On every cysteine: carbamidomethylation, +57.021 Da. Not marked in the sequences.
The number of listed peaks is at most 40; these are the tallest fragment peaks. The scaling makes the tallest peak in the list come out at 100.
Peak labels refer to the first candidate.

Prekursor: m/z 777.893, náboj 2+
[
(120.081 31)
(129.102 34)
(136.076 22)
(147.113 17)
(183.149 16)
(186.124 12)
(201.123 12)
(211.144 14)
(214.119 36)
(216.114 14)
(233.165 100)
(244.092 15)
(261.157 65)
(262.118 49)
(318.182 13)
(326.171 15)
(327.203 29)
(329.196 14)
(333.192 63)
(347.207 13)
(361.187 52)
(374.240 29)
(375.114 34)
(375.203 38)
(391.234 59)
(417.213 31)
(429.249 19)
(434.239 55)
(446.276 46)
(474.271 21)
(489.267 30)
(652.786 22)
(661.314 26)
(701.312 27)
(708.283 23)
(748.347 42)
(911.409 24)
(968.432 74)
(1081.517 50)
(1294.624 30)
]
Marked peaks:
* 147.113 = y1
* 374.240 = y3
* 489.267 = y4
* 661.314 = y6
* 748.347 = y7
* 911.409 = y8
* 968.432 = y9
* 1081.517 = y10
* 261.157 = b2
* 318.182 = b3
* 375.203 = b4
* 474.271 = b5
* 1294.624 = b13
* 129.102 = y1-H2O
* 233.165 = a2
* 347.207 = a4
* 446.276 = a5
* 214.119 = internal GGV
* 262.118 = internal FGG
* 327.203 = internal GGVI
* 361.187 = internal FGGV
* 375.114 = internal SGDD
* 120.081 = imm(F)
* 136.076 = imm(Y)
Peptide call: IFGGVIGYSGDDINK
P(correct): 0.99
Monoisotopic mass: 1553.7726 Da
Share of listed intensity explained: 69%
Protein match: Dolichyl-diphosphooligosaccharide--protein glycosyltransferase subunit STT3B (STT3B, Q8TCJ2)
Position in protein: 660-674
Protein's organism: Homo sapiens
Neutral mass: 1553.771 Da
Order not fixed by the main ion series: I1-F2, G10-D11

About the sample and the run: Organism: Homo sapiens. Recorded for this sample: clinical group: histologically normal; time: adult; material: monocytes; extract: basic reversed-phase peptide fractionation; method: basic reversed-phase fractionation, LTQ Orbitrap Elite; fraction: 03. MS2 fragmentation method: HCD.